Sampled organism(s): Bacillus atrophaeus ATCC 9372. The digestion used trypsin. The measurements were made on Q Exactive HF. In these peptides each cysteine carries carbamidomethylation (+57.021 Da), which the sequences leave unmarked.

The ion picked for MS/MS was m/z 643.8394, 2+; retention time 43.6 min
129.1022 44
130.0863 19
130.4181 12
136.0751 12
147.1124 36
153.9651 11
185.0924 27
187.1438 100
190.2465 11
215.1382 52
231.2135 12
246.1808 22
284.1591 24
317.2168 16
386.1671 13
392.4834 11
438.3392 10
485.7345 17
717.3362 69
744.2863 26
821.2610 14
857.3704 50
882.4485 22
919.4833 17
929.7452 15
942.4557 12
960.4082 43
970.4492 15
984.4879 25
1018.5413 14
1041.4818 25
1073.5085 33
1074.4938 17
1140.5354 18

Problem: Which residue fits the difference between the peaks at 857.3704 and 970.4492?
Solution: A gap of 113.0788 fits leucine or isoleucine (L/I), residue mass 113.0841.

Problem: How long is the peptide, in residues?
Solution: The peptide is 11 residues long.

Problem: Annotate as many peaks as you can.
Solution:
129.1022,y1-H2O
130.0863,y1-NH3
147.1124,y1
246.1808,y2
317.2168,y3
485.7345,b8++
744.2863,b6
857.3704,b7
942.4557,a8
970.4492,b8
1041.4818,b9

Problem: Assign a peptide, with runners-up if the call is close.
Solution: RNDEDNIIAVK, 99%

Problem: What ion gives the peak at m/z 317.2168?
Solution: The ion at m/z 317.2168 is y3, corresponding to the last 3 residues (AVK), charge 1+.